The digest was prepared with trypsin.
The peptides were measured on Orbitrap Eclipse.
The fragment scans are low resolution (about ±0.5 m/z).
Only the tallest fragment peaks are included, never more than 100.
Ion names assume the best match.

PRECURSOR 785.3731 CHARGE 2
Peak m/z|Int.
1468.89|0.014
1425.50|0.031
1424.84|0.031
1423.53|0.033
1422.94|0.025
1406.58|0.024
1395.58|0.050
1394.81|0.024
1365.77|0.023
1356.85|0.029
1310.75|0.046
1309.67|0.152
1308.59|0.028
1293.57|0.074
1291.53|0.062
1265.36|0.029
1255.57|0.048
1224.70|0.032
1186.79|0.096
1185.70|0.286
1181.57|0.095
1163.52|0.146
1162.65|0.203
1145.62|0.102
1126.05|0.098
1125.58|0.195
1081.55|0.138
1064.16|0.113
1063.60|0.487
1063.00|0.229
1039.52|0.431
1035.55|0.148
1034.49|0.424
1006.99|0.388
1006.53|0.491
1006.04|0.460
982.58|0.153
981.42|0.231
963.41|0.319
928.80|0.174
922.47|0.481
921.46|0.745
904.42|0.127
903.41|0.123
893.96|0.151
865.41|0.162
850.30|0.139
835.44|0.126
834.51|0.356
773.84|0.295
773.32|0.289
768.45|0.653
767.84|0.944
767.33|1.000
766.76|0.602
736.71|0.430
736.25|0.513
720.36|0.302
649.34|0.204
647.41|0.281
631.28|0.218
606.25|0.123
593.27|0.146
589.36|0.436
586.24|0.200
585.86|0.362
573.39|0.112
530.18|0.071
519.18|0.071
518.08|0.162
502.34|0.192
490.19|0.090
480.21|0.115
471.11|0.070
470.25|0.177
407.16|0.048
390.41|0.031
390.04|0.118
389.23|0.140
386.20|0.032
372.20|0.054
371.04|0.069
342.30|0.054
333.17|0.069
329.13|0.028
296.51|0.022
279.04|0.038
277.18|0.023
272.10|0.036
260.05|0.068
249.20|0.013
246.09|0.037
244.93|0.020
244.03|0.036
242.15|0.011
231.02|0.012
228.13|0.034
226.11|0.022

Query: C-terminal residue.
K, that is, lysine.

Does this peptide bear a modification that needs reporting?
No, none.

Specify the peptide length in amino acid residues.
A total of 13 residues.

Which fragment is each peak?
mz,ion
249.20,a2
260.05,b2-NH3
277.18,b2
389.23,y3
502.34,y4
518.08,y9^2+ or b4-H2O
589.36,y5
631.28,b5-H2O
647.41,y11^2+
649.34,b5
720.36,y6
736.25,b6
834.51,y7
835.44,y7 isotope
850.30,b7
903.41,y8-H2O
904.42,y8-NH3
921.46,y8
922.47,y8 isotope
963.41,b8-H2O
981.42,b8
982.58,b8 isotope
1034.49,y9
1035.55,y9 isotope
1145.62,y10-NH3
1162.65,y10
1181.57,b10
1291.53,b11-H2O
1293.57,y11
1309.67,b11
1310.75,b11 isotope
1395.58,a12
1406.58,b12-NH3
1423.53,b12

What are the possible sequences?
EFMQLSNMSLQNK (high)

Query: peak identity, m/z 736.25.
Peak m/z 736.25 -> b6: the first 6 residues (EFMQLS), charge 1+.

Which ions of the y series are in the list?
y3, y4, y5, y6, y7, y8, y9, y10 and y11.